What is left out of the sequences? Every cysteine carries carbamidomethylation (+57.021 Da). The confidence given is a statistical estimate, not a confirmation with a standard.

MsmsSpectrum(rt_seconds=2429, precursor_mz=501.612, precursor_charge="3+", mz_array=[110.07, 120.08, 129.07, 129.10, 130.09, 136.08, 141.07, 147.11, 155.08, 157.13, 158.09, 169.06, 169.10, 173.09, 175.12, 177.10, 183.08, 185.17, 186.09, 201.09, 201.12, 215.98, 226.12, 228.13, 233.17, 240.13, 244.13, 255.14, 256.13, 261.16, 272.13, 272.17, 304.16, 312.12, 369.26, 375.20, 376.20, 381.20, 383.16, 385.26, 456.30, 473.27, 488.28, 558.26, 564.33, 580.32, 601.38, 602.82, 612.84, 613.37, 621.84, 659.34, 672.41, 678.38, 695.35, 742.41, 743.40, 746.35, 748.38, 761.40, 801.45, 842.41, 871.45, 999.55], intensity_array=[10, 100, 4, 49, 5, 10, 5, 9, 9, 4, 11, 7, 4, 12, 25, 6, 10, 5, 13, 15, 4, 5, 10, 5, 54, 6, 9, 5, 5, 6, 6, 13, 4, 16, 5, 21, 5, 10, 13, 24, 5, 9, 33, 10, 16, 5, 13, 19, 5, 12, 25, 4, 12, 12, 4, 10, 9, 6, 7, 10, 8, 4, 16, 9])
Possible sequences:
- FIDKKEEIDLPR: confident, 99%
Modified residues: none
Formula: C68H111N17O21
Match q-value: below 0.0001
Organism: Ectocarpus siliculosus
Precursor neutral mass: 1501.814 Da
Order taken from the database: I8-D9
Fragment annotation: 120.08 (immonium F) | 233.17 (a2+) | 621.84 (y10++) | 175.12 (y1+) | 385.26 (y3+) | 871.45 (y7+) | 564.33 (y9++) | 272.17 (y2+) | 678.38 (y11++) | 613.37 (y5+) | 158.09 (y1-NH3+) | 742.41 (y6+) | 999.55 (y8+) | 743.40 (b6-H2O+) | 244.13 (b4-NH3++) | 261.16 (b2+) | 255.14 (y2-NH3+) | 612.84 (y10-H2O++)

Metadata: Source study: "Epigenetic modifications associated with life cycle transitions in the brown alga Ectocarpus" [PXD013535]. The sample is from Ectocarpus siliculosus. Histones acid-extracted from isolated nuclei, TCA-precipitated, separated on 14% SDS-PAGE; bands excised and digested with trypsin/LysC (or chymotrypsin, ArgC, elastase); nanoLC-MS/MS on Q Exactive HF-X or TripleTOF 6600, Mascot search. Sample conditions: strain: Ec32; material: histones from isolated nuclei; extract: acid-extracted histones, SDS-PAGE gel band, protease digest. Proteolysis was carried out with trypsin. The mass spectrometer used was Q Exactive HF-X, with HCD as the fragmentation method.